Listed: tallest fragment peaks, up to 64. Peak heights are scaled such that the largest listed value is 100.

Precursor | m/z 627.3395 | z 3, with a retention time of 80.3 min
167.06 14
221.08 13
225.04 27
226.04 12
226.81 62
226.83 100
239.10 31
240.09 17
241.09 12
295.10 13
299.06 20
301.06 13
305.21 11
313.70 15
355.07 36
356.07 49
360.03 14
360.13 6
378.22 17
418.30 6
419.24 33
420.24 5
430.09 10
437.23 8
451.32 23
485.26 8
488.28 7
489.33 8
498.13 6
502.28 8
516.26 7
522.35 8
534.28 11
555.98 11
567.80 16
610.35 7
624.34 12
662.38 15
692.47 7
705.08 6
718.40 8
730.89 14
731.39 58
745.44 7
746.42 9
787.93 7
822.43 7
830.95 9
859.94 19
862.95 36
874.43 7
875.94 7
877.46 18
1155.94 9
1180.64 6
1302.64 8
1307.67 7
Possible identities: {"[TMTpro]-DRAENLMIVDLMR": "confident, 99%"}
Mods: a TMTpro tag on the N-terminus | Chemical formula: C73[13C]7H139N21[15N]2O24S2 | Mass error: -0.7 ppm | Explained intensity: 22% | Bonds covered: 6 of 12 | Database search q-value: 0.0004 | Order not fixed by the main ion series: R2-L6, V9-D10, M12-R13
What each peak is:
- intact tag, 305.21
- y3, 419.24
- b1, 420.24
- b5-NH3^2, 437.23
- b6^2, 502.28
- y4-H2O, 516.26
- b7^2, 567.80
- b8^2, 624.34
- y12^2, 730.89
- b10^2, 731.39
- y6, 746.42
- b11^2, 787.93
- y7, 877.46

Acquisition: Proteolytic enzyme: trypsin. The experiment used Orbitrap Fusion Lumos as its mass spectrometer.